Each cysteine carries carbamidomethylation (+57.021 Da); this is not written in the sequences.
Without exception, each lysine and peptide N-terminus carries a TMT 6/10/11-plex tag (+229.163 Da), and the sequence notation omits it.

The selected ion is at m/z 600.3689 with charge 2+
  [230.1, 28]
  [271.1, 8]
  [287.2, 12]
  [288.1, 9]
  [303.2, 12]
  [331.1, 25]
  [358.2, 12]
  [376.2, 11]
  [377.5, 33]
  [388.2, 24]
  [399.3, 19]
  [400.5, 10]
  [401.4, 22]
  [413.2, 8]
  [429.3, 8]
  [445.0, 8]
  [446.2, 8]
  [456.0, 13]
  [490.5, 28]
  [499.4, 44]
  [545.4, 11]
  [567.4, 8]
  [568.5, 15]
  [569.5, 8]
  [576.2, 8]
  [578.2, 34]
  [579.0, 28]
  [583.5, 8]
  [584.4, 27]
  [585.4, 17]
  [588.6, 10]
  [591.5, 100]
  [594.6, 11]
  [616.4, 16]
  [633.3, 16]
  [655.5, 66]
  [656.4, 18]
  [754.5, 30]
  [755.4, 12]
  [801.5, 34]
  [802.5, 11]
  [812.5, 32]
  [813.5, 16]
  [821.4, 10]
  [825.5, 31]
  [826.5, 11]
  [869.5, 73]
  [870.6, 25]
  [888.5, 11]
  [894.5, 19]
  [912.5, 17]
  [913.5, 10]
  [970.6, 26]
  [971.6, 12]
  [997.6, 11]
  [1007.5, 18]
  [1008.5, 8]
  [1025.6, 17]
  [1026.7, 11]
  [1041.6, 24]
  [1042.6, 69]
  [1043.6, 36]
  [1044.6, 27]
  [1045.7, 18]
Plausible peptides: {"TGPVAVASLR": "99%"}
Chemical formula: C50[13C]4H95N14[15N]O15 | Calculated mass: 1198.7237 Da | Protein match: UPF0606 protein KIAA1549L (KIAA1549L, Q6ZVL6) | Protein positions: 1646-1655 | Precursor neutral mass: 1198.723 Da
Annotated peaks:
- y2-NH3, 271.1
- a1, 303.2
- b1, 331.1
- y3-NH3 or y7(2+), 358.2
- b2, 388.2
- y4, 446.2
- y5, 545.4
- b4-NH3, 567.4
- b4, 584.4
- prec-H2O(2+), 591.5
- y6, 616.4
- b5, 655.5
- b5 iso1, 656.4
- b6, 754.5
- b6 iso1, 755.4
- y8, 812.5
- y8 iso1, 813.5
- b7, 825.5
- b7 iso1, 826.5
- y9, 869.5
- y9 iso1, 870.6
- b8-H2O, 894.5
- b8, 912.5
- b8 iso1, 913.5
- a9, 997.6
- b9-H2O, 1007.5
- b9-H2O iso1, 1008.5
- b9, 1025.6
- b9 iso1, 1026.7

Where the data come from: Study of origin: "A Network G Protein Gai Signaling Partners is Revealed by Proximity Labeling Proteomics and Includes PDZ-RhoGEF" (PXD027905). Sample: Homo sapiens. Digestion of the proteins employed trypsin. Acquisition details: instrument Orbitrap Fusion, fragmentation CID. Fragment m/z values are accurate only to about 0.5.